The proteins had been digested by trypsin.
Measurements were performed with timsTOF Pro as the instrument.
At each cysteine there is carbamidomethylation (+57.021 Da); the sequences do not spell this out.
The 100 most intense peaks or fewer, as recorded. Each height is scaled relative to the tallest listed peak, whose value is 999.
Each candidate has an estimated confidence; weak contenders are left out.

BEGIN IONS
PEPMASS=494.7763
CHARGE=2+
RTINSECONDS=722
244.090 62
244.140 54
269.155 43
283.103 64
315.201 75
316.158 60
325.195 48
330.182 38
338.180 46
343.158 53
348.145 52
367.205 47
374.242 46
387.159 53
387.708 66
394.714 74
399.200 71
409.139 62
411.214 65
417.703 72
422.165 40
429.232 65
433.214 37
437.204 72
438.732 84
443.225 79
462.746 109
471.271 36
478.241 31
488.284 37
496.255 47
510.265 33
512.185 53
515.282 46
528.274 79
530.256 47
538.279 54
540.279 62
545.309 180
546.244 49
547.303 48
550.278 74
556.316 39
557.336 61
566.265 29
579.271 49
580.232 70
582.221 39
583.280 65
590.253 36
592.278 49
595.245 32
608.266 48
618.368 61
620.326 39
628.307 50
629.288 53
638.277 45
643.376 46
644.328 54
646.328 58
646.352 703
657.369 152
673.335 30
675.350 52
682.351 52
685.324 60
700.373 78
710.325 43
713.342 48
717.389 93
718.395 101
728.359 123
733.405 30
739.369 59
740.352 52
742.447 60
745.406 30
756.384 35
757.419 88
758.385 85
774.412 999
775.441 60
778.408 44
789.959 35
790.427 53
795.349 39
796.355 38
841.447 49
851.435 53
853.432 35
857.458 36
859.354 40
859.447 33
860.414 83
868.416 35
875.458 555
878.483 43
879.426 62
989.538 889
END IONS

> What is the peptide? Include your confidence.
LTGATGNNLK (high, 99%)

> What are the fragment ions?
374.242 (y3) | 387.708 (y8++) | 399.200 (int. GNNL) | 429.232 (y9-H2O++) | 488.284 (y4) | 528.274 (y5-NH3) | 545.309 (y5) | 646.352 (y6) | 717.389 (y7) | 774.412 (y8) | 875.458 (y9)

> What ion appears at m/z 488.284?
The peak at m/z 488.284 is the ion y4, which here means the last 4 residues (NNLK), charge 1+.

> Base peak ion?
The ion y8 accounts for m/z 774.412: the last 8 residues (GATGNNLK), charge 1+.

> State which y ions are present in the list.
y3, y4, y5, y6, y7, y8 and y9.